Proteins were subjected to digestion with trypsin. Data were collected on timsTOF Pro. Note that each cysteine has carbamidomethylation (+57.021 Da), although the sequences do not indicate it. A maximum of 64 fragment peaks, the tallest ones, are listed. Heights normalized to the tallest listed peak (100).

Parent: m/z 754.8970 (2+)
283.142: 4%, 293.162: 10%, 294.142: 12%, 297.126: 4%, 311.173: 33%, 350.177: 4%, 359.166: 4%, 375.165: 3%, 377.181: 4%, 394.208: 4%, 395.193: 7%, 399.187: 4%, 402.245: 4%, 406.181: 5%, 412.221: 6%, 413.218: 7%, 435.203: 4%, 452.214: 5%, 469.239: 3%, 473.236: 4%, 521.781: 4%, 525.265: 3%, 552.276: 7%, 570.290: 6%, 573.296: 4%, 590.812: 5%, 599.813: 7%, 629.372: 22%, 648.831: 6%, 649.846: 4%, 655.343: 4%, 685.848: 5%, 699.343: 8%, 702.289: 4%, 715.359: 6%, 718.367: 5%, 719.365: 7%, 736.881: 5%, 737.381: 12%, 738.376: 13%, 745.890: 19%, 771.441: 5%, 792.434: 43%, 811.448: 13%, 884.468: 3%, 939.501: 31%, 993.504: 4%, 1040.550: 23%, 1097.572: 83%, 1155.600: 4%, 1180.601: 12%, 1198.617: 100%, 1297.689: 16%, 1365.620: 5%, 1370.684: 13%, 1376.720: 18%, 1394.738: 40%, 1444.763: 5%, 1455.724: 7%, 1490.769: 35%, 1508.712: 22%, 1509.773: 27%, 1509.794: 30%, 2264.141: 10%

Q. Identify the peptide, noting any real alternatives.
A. NPVTGTFYQVNLR, probability 0.99

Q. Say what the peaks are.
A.
  293.16 b3-H2O
  294.14 b3-NH3
  311.17 b3
  394.21 b4-H2O
  395.19 b4-NH3
  402.25 y3
  412.22 b4
  452.21 b5-NH3
  469.24 b5
  552.28 b6-H2O
  570.29 b6
  590.81 y10-H2O 2+
  599.81 y10 2+
  629.37 y5
  699.34 b7-H2O
  745.89 precursor-H2O 2+
  792.43 y6
  939.50 y7
  1040.55 y8
  1097.57 y9
  1180.60 y10-H2O
  1198.62 y10
  1297.69 y11
  1376.72 y12-H2O
  1394.74 y12

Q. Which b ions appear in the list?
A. b3, b4, b5 and b6.